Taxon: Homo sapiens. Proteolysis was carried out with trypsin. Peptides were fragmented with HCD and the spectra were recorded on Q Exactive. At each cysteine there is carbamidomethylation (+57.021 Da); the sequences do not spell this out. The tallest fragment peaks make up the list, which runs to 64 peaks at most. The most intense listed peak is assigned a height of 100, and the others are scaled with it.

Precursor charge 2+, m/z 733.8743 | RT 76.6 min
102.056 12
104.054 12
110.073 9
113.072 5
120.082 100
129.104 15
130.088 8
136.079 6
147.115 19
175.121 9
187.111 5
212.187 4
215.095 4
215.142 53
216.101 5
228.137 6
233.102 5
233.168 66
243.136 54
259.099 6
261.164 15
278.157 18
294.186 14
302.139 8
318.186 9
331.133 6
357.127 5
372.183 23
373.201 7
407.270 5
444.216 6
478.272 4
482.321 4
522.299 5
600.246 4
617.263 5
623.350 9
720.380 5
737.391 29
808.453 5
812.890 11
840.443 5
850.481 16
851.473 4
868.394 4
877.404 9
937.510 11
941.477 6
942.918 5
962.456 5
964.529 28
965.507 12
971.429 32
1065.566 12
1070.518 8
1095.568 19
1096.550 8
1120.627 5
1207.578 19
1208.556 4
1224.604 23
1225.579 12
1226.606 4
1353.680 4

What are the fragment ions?
mz,ion
147.115,y(1)
294.186,y(2)
407.270,y(3)
522.299,y(4)
623.350,y(5)
737.391,y(6)
850.481,y(7)
964.529,y(8)
1095.568,y(9)
1224.604,y(10)
243.136,b(2)
372.183,b(3)
617.263,b(5)
129.104,y(1)-H2O
130.088,y(1)-NH3
1207.578,y(10)-NH3
600.246,b(5)-NH3
215.142,a(2)
216.101,int(NT)
228.137,int(NI)
233.168,int(IF-CO)
261.164,int(IF)
444.216,int(INTD)
102.056,imm(E)
104.054,imm(M)
120.082,imm(F)

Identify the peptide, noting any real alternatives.
LEEMNINTDIFK
ID confidence: almost certain
Alternatives: none close